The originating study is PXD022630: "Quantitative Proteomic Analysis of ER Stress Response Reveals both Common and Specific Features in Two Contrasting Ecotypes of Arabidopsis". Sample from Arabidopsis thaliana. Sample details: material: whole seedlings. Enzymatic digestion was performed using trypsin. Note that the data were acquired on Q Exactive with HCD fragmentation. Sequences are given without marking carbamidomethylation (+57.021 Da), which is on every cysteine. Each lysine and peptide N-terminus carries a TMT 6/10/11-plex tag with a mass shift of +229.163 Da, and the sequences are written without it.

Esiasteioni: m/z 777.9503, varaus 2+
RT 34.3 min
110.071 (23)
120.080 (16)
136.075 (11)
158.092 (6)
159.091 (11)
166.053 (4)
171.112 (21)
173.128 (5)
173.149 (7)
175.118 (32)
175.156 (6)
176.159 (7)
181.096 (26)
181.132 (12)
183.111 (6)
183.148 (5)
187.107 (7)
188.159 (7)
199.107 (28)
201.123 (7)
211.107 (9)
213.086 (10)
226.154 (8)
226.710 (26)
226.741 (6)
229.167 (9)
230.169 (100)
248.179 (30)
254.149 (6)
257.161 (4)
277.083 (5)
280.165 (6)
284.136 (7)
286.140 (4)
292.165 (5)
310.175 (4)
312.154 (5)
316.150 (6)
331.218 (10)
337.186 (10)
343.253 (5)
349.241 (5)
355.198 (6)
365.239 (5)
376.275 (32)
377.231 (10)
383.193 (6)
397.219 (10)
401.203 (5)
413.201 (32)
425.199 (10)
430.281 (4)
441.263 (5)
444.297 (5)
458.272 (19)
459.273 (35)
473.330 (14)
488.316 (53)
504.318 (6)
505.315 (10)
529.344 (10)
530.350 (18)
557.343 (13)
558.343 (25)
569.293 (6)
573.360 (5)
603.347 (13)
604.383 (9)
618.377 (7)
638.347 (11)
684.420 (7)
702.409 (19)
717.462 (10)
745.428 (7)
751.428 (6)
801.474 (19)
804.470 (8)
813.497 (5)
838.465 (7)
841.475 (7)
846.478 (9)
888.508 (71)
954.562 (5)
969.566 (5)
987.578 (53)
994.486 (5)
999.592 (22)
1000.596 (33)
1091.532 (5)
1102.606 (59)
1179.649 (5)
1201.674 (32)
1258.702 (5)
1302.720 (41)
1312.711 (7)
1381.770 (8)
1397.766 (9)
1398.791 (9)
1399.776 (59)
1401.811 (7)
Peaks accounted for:
y_1: 376.275
y_3: 618.377
y_4: 717.462
y_5: 804.470
y_6 2+: 459.273
b_1: 377.231
b_3: 638.347
b_4: 751.428
b_5: 838.465
b_8: 1179.649
a_1: 349.241
imm F: 120.080
whole tag: 230.169
Sequences that fit:
  FFNLSVQNK - 0.90
Elemental formula: C67[13C]8H117N15[15N]2O18
Calculated monoisotopic mass: 1553.8972 Da
Error: -7.1 ppm
Matched intensity: 17%
Bonds covered: 6 of 8
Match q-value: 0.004